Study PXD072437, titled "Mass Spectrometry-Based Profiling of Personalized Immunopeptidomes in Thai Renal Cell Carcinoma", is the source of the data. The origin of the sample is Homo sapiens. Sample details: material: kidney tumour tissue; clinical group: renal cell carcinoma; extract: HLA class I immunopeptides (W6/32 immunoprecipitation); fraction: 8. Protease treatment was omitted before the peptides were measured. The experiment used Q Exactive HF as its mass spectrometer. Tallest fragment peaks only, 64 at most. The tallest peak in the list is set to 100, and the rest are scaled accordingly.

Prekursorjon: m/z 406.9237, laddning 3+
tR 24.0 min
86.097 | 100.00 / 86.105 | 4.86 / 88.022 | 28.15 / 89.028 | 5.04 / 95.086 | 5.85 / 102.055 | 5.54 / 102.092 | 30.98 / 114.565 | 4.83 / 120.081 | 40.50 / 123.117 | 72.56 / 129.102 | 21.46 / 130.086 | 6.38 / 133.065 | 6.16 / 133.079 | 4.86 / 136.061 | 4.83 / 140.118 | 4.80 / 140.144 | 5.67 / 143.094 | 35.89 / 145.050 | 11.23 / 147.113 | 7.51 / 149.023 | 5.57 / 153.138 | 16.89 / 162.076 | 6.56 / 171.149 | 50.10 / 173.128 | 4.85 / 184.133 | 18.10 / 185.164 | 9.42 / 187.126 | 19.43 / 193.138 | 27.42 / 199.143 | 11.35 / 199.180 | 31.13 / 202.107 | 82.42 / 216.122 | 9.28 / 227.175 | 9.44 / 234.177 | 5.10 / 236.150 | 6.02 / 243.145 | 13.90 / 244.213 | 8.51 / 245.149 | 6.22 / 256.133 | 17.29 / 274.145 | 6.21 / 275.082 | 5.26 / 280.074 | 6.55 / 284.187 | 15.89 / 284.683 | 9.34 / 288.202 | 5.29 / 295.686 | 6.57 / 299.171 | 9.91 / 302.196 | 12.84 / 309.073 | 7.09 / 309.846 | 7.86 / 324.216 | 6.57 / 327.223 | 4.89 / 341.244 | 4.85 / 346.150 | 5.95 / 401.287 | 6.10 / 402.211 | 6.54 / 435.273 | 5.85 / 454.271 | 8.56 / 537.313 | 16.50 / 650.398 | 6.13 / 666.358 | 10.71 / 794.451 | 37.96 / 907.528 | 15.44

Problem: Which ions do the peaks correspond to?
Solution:
147.113 → y1
537.313 → y4
650.398 → y5
794.451 → y7
907.528 → y8
454.271 → y8(2+)
199.143 → b2
129.102 → y1-H2O
130.086 → y1-NH3
171.149 → a2
86.097 → imm. L/I
120.081 → imm. F

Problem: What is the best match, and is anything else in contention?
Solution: VVLLGSLFSRK (firm)

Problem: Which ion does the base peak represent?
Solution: m/z 86.097 is assigned as imm. L/I, that is, the immonium ion of leucine or isoleucine.

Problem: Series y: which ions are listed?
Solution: y1, y4, y5, y7 and y8.

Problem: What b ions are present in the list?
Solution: b2.

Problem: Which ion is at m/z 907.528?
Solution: mz=907.528; ion=y8; description=the last 8 residues (LGSLFSRK), charge 1+